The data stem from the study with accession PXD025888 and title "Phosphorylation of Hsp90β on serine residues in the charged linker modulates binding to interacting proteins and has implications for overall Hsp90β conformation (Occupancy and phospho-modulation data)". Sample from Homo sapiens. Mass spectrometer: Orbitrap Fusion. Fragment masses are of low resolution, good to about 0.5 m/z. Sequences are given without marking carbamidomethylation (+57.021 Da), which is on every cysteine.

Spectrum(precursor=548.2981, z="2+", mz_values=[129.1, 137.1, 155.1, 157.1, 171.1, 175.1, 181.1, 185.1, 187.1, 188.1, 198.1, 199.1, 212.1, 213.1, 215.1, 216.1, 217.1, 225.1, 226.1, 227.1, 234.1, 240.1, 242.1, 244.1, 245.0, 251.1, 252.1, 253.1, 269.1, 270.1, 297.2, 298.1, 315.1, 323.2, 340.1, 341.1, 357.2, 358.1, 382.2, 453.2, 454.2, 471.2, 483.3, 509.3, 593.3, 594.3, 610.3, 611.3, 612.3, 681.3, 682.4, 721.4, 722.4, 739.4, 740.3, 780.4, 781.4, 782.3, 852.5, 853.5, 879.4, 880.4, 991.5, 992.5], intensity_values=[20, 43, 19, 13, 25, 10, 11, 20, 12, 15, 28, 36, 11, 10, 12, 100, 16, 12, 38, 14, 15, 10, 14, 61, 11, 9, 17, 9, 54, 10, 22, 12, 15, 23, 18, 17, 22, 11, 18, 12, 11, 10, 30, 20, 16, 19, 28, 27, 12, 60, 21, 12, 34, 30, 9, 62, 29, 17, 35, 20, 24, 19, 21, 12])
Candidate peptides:
1. NELQQTINK[+8.0142] (high, 99%)
PTMs: a heavy SILAC label on K9
Elemental formula: C39[13C]6H78N12[15N]2O17
Precursor error: +0.5 ppm
Intensity explained: 46%
Cleavages seen: 7 of 8
Protein's organism: Homo sapiens
Measured neutral mass: 1094.582 Da
Interpreted peaks: y1 155.1; y2 269.1; y3 382.2; y4 483.3; y4++ 242.1; y5 611.3; y6 739.4; y7 852.5; b2 244.1; b3 357.2; y1-H2O 137.1; y2-H2O 251.1; y2-NH3 252.1; y5-H2O 593.3; y5-NH3 594.3; y6-H2O 721.4; y6-NH3 722.4; b2-H2O 226.1; b3-NH3 340.1; a2 216.1; y5 iso1 612.3; y6 iso1 740.3; y7 iso1 853.5